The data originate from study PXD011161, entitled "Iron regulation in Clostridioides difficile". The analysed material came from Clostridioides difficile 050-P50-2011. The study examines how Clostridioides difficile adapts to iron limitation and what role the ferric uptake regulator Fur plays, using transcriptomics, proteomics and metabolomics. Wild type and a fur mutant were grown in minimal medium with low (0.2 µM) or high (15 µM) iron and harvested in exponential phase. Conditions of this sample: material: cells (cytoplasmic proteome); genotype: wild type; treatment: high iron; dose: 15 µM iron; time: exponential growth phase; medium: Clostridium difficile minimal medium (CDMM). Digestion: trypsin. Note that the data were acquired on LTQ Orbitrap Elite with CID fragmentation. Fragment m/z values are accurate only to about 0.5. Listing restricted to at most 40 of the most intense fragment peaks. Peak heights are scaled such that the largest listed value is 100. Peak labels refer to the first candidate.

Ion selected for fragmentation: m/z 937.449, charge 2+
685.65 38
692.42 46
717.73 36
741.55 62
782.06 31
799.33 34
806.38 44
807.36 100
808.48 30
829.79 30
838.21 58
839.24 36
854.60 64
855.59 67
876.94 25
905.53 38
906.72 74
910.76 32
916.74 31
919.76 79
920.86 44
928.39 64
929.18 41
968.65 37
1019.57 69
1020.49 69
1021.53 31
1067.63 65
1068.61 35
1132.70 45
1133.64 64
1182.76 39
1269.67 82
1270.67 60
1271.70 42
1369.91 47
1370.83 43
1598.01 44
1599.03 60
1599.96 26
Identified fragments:
y_7 807.36
b_9 1067.63
b_7 854.60
prec-H2O 2+ 928.39
y_10 1133.64
b_6 741.55
y_11 1270.67
y_6 692.42
y_11 M+1 1271.70
b_10 1182.76
b_8 968.65
y_12 2+ 717.73
b_9 M+1 1068.61
y_13 2+ 782.06
y_7 M+1 808.48
Possible identities: {"VVLEYHLNVN(+0.98)GEDDTR": "90%", "VVLEYHLN(+0.98)VNGEDDTR": "5%"}
Same sequence; the site is what is uncertain.
Modifications: deamidation on N10 | Monoisotopic mass: 1872.8854 Da | Matched intensity: 40% | Cleavages seen: 8 of 15